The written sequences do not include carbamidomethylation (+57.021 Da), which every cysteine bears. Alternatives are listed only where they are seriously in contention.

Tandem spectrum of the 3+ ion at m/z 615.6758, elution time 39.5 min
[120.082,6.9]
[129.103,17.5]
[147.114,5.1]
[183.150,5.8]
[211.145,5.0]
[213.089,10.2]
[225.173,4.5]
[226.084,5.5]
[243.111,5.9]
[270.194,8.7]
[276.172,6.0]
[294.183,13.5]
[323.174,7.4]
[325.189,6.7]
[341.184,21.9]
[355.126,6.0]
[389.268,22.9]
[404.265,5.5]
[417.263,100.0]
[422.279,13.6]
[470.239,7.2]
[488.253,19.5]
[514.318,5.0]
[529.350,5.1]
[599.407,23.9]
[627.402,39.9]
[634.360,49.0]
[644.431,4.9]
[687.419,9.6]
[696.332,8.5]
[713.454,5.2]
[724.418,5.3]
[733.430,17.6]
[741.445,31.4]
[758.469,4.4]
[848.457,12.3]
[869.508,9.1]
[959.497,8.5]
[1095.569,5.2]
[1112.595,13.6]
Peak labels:
- y1+, 147.114
- y2+, 294.183
- y3+, 422.279
- y5+, 634.360
- y6+, 733.430
- y7+, 848.457
- b2+, 270.194
- b3+, 417.263
- b4+, 514.318
- b5+, 627.402
- b6+, 741.445
- b7+, 869.508
- b9+, 1112.595
- y1-H2O+, 129.103
- y2-H2O+, 276.172
- y3-H2O+, 404.265
- y8-NH3+, 959.497
- b6-NH3+, 724.418
- b9-NH3+, 1095.569
- a3+, 389.268
- a5+, 599.407
- a6+, 713.454
- int. PL-CO, 183.150
- int. PL, 211.145
- int. PD, 213.089
- int. NQ, 243.111
- int. PLN, 325.189
- int. PDK, 341.184
- int. PDKF, 488.253
- int. PLNQQD, 696.332
- Imm-F, 120.082
Assignment: RLFPLNQQDVPDKFK
Estimated confidence: 99%
Modified residues: none; Monoisotopic mass: 1843.9945 Da; Error: +6.0 ppm; Cleavages seen: 12 of 14; Source protein: Translation initiation factor eIF2B subunit alpha (EIF2B1, Q14232); Protein positions: 237-251; Taxon: Homo sapiens; Measured neutral mass: 1844.006 Da

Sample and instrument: The specimen is from Homo sapiens. Spectra were acquired by HCD fragmentation.